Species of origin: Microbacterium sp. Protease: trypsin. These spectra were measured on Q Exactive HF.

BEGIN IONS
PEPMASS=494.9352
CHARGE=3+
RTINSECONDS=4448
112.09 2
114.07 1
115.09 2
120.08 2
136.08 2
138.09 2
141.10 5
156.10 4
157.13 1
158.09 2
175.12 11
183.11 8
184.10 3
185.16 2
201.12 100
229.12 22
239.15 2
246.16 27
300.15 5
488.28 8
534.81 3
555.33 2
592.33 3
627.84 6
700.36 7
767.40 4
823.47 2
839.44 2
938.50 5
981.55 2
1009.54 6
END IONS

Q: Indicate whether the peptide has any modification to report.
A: No.

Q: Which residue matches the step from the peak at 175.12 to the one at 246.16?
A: The gap is 71.04, which matches alanine (A), residue mass 71.04.

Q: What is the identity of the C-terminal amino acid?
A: R = arginine.

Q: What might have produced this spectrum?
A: DLADLVRPDLEAR 99%

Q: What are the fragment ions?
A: imm(R-NH3) = 112.09, y(1)-NH3 = 158.09, y(1) = 175.12, a(2) = 201.12, b(2) = 229.12, y(2) = 246.16, b(3) = 300.15, y(4) = 488.28, y(9) 2+ = 534.81, y(10) 2+ = 592.33, y(11) 2+ = 627.84, y(6) = 700.36, y(7)-NH3 = 839.44, y(8)-NH3 = 938.50